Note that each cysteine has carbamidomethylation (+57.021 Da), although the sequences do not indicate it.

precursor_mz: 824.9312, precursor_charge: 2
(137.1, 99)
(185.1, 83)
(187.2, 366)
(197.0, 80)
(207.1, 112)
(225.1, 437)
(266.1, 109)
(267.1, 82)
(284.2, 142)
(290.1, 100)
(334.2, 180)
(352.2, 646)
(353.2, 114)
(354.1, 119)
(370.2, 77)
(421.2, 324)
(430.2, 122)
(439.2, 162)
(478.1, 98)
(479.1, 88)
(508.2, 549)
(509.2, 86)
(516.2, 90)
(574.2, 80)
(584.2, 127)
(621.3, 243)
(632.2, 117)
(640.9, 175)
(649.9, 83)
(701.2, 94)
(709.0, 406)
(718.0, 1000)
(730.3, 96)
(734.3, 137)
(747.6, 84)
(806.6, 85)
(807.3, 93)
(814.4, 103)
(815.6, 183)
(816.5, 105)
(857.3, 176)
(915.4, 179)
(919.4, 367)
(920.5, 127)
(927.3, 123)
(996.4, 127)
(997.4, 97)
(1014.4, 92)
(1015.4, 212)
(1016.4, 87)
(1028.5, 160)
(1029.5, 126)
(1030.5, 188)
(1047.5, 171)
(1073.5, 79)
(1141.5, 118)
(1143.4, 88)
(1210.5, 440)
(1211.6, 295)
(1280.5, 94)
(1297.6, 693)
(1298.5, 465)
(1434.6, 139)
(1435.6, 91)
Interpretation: TIHSYQGQIISHEK(+8) 99%
Mods: a heavy SILAC label on K14; Theoretical neutral mass: 1647.8460 Da; Intensity explained: 66%; Backbone bonds with an ion: 10 of 13; Organism: Homo sapiens
Explained peaks: 137.1 [y1-H2O], 187.2 [a2], 197.0 [b2-H2O], 266.1 [y2-H2O], 284.2 [y2], 334.2 [b3-H2O], 352.2 [b3], 353.2 [b3 isotope], 421.2 [y3], 439.2 [b4], 508.2 [y4], 509.2 [y4 isotope], 574.2 [a5], 584.2 [b5-H2O], 621.3 [y5], 709.0 [y12-H2O^2+], 718.0 [y12^2+], 730.3 [b6], 734.3 [y6], 915.4 [b8], 919.4 [y8], 920.5 [y8 isotope], 1028.5 [b9], 1030.5 [y9-NH3], 1047.5 [y9], 1141.5 [b10], 1210.5 [y10], 1297.6 [y11], 1298.5 [y11 isotope], 1434.6 [y12], 1435.6 [y12 isotope]

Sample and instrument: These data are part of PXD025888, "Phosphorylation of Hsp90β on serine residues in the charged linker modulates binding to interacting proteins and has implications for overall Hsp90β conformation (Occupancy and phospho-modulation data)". Taxon: Homo sapiens. Measured on Orbitrap Fusion. Fragment m/z values are accurate only to about 0.5.